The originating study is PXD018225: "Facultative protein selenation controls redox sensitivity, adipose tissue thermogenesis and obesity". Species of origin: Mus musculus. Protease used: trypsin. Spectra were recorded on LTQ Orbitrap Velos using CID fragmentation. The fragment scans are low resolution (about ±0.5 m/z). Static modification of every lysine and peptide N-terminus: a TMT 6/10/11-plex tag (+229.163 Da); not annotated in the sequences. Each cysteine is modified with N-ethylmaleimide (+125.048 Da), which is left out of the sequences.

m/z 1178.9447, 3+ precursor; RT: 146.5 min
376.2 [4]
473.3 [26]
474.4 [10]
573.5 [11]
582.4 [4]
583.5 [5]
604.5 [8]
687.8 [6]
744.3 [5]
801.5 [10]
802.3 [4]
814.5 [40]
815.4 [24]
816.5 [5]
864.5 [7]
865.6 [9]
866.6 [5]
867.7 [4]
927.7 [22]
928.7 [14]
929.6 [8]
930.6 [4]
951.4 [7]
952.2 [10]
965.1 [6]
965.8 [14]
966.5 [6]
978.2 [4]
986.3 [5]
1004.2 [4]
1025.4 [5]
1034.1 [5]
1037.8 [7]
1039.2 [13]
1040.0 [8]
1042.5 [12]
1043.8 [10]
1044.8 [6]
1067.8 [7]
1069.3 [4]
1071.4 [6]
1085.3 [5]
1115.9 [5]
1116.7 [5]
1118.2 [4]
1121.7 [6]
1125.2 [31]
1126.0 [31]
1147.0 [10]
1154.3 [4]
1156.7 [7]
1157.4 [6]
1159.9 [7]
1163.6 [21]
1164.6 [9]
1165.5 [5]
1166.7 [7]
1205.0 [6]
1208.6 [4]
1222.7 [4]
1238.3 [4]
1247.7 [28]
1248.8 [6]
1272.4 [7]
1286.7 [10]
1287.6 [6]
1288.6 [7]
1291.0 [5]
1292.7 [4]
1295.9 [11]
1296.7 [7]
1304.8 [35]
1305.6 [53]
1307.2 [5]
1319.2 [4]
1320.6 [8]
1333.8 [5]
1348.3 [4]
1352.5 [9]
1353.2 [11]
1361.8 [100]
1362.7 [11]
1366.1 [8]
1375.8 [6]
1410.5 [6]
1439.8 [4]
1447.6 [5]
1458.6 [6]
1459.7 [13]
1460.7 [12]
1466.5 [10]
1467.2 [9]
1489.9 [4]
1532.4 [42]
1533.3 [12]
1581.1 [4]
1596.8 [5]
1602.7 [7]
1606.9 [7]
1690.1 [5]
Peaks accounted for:
376.2,y1 +K
473.3,y2 +P
604.5,y3 +M
814.5,y5 +PI
927.7,y6 +L
1042.5,y7 +D
1286.7,y9 +LM
1292.7,y21(2+)
1532.4,y26(2+)
864.5,b7
951.4,b8 +S
1163.6,b10 +PD
801.5,b14(2+)
965.8,b17(2+) +EQA
1039.2,b18(2+) +F
1125.2,b20(2+) +GD
1304.8,b23(2+) +LMD
1466.5,b26(2+) +LPI
1156.7,y8-NH3
1295.9,b23-H2O(2+)
573.5,b4 or b10-H2O(2+)
474.4,y2+i
815.4,y5+i
928.7,y6+i
1164.6,b10+i
1287.6,y9+i
Peptide matches:
1. NGATGPHSPDPLLDEQAFGDLMDLPIMPK (99%)
Elemental formula: C151[13C]8H250N36[15N]2O48S2
Precursor error: +5.2 ppm
Intensity explained: 38%
Protein: Cdc42 effector protein 4 (Cdc42ep4, Q9JM96)